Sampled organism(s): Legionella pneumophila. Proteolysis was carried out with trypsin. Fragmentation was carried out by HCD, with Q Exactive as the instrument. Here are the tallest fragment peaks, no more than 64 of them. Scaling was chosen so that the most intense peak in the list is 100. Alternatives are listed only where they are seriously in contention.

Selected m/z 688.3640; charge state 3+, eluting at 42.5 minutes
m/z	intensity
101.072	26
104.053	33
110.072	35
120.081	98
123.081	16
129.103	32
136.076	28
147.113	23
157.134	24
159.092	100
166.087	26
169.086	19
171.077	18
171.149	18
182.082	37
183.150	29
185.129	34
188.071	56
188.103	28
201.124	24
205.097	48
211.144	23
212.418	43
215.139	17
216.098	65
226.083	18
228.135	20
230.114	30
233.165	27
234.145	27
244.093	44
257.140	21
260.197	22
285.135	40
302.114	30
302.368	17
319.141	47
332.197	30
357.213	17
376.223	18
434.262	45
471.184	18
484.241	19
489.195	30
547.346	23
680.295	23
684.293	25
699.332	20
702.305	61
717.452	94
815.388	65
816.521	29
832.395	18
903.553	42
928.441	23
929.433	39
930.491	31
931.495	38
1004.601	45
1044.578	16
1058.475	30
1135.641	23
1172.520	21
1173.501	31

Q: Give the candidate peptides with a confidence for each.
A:
1. NTSGEPITQMTSVGLISLSK (99%)

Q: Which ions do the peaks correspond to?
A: 101.07 imm. Q | 104.05 imm. M | 129.10 y1-H2O | 147.11 y1 | 188.10 a2 | 216.10 b2 | 234.15 y2 | 357.21 SVGL internal | 434.26 y4 | 471.18 b5-H2O | 489.20 b5 | 547.35 y5 | 699.33 b7 | 717.45 y7 | 816.52 y8 | 903.55 y9 | 928.44 b9 | 1004.60 y10 | 1135.64 y11

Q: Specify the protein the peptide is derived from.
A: Protein-disulfide reductase DsbD (C3928_08490, A0A2S6F040), residues 428 to 447; the same sequence is also encoded elsewhere (other genes: 2).